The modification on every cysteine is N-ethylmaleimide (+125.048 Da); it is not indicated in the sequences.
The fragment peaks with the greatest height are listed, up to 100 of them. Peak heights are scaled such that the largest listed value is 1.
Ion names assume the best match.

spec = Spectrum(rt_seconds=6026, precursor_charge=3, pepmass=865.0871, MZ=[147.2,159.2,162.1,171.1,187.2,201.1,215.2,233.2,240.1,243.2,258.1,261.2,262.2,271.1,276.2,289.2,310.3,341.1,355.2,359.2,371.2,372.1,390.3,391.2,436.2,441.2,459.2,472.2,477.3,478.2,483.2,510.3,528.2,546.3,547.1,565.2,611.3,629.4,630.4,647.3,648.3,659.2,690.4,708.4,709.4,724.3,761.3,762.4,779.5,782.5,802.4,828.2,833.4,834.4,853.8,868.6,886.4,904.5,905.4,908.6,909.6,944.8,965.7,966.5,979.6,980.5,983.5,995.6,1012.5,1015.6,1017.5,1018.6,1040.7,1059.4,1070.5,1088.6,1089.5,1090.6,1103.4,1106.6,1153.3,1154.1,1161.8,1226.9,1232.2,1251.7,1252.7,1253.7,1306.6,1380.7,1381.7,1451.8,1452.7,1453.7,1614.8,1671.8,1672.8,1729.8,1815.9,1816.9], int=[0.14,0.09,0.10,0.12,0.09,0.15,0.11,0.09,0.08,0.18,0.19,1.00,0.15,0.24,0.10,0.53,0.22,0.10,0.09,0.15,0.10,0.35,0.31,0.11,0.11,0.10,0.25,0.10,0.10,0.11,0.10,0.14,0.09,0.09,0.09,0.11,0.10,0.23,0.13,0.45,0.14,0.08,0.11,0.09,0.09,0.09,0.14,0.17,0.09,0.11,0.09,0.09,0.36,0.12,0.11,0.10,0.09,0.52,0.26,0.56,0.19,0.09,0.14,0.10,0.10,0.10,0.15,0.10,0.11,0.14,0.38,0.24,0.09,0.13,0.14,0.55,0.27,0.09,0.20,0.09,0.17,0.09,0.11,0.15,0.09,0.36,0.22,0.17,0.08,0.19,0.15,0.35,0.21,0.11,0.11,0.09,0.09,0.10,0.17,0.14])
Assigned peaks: 147.2 y1 | 261.2 a2 | 271.1 b2-H2O | 289.2 b2 | 310.3 y2 | 372.1 b3-H2O | 390.3 b3 | 477.3 b4 | 510.3 y4 | 546.3 b5-H2O | 629.4 y5-H2O | 647.3 y5 | 648.3 y5 M+1 | 762.4 y6 | 833.4 y7 | 834.4 y7 M+1 | 886.4 y8-H2O | 904.5 y8 | 905.4 y8 M+1 | 908.6 y17 2+ | 979.6 b10 | 1015.6 y19 2+ | 1017.5 y9 | 1018.6 y9 M+1 | 1059.4 y20 2+ | 1088.6 y10 | 1089.5 y10 M+1 | 1153.3 y22 2+ | 1226.9 y23 2+ | 1251.7 y11 | 1252.7 y11 M+1 | 1380.7 y12 | 1381.7 y12 M+1 | 1451.8 y13 | 1452.7 y13 M+1 | 1614.8 y14 | 1671.8 y15 | 1672.8 y15 M+1 | 1815.9 y17 | 1816.9 y17 M+1
First choice: [+42.0106]-VFTSSTISGGYAEYALAADHTVYK
Match probability: 0.85
Alternatives: another sequence or form, probability 0.15
Elemental formula: C118H173N27O39; Theoretical neutral mass: 2592.2384 Da; Precursor mass error: +0.4 ppm; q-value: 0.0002; Protein's organism: Homo sapiens; Observed mass: 2592.239 Da; Stretches of unproven order: T6-I7, S8-G9, T21-V22

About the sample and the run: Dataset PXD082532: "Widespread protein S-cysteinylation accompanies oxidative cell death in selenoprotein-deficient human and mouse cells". Species in the dataset: Homo sapiens and Mus musculus. Protease for the digest: trypsin. The measurements used Orbitrap Fusion Lumos as the mass spectrometer and HCD for fragmentation. MS2 resolution: low (0.5 m/z tolerance).